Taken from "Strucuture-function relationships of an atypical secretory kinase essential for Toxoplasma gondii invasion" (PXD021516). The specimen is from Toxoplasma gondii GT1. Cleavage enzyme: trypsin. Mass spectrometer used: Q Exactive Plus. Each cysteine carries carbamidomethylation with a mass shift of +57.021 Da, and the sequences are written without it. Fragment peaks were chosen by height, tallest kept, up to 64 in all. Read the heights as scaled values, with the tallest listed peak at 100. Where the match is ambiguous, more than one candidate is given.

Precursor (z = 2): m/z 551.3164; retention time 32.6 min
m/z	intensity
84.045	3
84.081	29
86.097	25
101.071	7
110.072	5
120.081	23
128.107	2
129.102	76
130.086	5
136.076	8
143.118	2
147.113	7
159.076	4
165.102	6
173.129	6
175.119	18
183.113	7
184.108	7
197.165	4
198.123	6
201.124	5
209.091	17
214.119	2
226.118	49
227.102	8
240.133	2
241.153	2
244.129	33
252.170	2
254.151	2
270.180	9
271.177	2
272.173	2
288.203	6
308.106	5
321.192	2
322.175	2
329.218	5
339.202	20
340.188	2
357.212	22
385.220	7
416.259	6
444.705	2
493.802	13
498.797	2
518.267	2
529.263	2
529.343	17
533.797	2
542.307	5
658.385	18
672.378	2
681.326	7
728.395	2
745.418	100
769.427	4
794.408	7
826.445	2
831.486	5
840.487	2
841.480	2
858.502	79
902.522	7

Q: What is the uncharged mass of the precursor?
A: By the relation M = (m/z − 1.00728) × 2, M is 1100.618 Da.

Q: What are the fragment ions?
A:
  175.119 y1 +R
  288.203 y2 +L
  529.343 y5 +VAA
  658.385 y6 +E
  745.418 y7 +S
  357.212 b3 +KEV
  271.177 y2-NH3
  728.395 y7-NH3
  240.133 b2-H2O
  339.202 b3-H2O
  340.188 b3-NH3
  329.218 a3
  542.307 prec-H2O++
  84.045 immonium E-H2O
  84.081 immonium K-NH3
  86.097 immonium L/I

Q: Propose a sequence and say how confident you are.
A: KEVSEVAALR, probability 99%

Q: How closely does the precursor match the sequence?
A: The m/z calculates to 551.3168, so the error is -0.7 ppm.

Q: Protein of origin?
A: Uncharacterized protein (TGGT1_285480, S7W2Y6), residues 1404 to 1413.

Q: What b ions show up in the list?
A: b3.

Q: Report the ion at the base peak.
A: m/z 745.418: y7, the last 7 residues (SEVAALR), charge 1+.